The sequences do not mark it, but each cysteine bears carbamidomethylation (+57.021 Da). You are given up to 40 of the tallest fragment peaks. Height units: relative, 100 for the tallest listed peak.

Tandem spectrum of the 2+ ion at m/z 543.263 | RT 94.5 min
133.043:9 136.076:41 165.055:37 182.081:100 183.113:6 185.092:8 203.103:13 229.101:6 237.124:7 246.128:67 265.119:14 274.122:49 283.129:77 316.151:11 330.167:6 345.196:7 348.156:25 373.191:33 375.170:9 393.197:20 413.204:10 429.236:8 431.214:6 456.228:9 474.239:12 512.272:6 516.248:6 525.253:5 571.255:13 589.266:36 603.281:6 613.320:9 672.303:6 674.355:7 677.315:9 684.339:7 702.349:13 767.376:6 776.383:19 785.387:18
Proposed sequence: CLVTDLTTY (near certain, 99%)
Modifications: only the fixed ones
Bond coverage: 7 of 8
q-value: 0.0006
Specificity: one end was not made by the enzyme
Order taken from the database: C1-L2
Fragment assignments: 182.081 [y1], 283.129 [y2], 274.122 [b2], 373.191 [b3], 474.239 [b4], 589.266 [b5], 702.349 [b6], 265.119 [y2-H2O], 456.228 [b4-H2O], 571.255 [b5-H2O], 684.339 [b6-H2O], 785.387 [b7-H2O], 133.043 [a1], 246.128 [a2], 345.196 [a3], 674.355 [a6], 185.092 [int(TT-H2O)], 203.103 [int(TT)], 316.151 [int(VTD)], 330.167 [int(TDL)], 429.236 [int(LVTD)], 431.214 [int(TDLT)], 136.076 [imm Y]

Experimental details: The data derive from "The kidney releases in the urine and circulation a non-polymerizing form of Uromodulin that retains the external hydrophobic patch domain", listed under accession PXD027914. Species of origin: Homo sapiens. The sample: method: Orbitrap Fusion Lumos, chymotrypsin digest, EThcD. The digesting enzyme was chymotrypsin. Spectra were acquired by HCD fragmentation.